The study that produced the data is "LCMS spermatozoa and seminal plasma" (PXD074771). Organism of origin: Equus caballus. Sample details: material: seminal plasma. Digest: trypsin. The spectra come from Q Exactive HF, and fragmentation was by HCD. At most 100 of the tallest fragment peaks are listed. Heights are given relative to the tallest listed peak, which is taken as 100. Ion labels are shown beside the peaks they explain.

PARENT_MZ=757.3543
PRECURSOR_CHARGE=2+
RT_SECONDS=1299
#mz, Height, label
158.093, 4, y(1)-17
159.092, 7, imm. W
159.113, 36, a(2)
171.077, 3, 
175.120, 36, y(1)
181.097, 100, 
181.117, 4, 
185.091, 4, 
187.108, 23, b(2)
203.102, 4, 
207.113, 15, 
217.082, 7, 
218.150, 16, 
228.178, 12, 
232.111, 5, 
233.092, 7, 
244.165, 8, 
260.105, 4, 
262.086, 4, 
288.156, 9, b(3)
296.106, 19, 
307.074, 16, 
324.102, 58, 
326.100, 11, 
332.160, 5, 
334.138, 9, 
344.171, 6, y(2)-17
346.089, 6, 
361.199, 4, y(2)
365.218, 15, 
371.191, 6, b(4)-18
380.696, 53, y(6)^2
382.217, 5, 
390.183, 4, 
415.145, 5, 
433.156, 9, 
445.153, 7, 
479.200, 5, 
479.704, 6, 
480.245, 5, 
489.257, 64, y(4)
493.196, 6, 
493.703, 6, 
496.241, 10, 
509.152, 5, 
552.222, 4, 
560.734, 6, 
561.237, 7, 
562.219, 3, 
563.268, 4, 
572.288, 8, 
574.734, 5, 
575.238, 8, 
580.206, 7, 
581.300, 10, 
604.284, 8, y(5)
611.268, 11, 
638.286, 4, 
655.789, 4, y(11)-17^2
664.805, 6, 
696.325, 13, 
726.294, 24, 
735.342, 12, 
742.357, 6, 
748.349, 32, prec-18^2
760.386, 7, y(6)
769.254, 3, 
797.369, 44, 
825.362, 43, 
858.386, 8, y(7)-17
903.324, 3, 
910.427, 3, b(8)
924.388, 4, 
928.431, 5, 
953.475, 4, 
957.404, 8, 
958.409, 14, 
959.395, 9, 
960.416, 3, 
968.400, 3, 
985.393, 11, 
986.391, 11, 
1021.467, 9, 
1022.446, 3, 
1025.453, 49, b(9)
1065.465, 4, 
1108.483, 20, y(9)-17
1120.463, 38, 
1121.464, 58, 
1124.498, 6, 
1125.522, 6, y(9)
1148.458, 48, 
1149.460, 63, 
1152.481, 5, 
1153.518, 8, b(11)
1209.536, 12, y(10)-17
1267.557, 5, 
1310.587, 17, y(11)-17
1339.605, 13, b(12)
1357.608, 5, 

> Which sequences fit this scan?
SVTTSYDRDGAWR, probability 0.99

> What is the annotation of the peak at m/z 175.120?
m/z 175.120 is labelled y(1), which refers to the last residue (R), charge 1+.